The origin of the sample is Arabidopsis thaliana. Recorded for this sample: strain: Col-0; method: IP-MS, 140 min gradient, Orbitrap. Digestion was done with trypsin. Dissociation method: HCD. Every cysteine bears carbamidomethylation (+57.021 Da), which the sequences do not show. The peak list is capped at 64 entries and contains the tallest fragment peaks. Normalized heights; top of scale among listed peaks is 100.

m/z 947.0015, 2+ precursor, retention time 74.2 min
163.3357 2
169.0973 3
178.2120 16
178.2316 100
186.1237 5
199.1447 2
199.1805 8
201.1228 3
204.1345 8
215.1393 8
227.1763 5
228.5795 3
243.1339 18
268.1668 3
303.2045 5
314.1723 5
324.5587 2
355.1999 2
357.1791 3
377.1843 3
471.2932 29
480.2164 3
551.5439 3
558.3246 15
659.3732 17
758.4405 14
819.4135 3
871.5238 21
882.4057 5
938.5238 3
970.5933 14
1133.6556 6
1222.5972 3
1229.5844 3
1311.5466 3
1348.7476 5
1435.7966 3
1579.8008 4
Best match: LEASGSTNYVLVTSPAVGK
Reliability: 99%
Alternative assignments: n/a
Formula: C83H137N21O29 | Error: -0.3 ppm | Cleavage: one end was not made by the enzyme | Order not fixed by the main ion series: L1-E2, S4-S6, T7-N8, P15-A16, G18-K19
Fragment assignments: 169.0973 -> internal-PA; 186.1237 -> y2-H2O; 201.1228 -> internal-VT; 204.1345 -> y2; 215.1393 -> a2; 243.1339 -> b2; 268.1668 -> internal-PAV; 303.2045 -> y3; 314.1723 -> b3; 355.1999 -> internal-SPAV; 357.1791 -> internal-TSPA; 377.1843 -> internal-NYV; 471.2932 -> y5; 558.3246 -> y6; 659.3732 -> y7; 758.4405 -> y8; 871.5238 -> y9; 970.5933 -> y10; 1133.6556 -> y11; 1348.7476 -> y13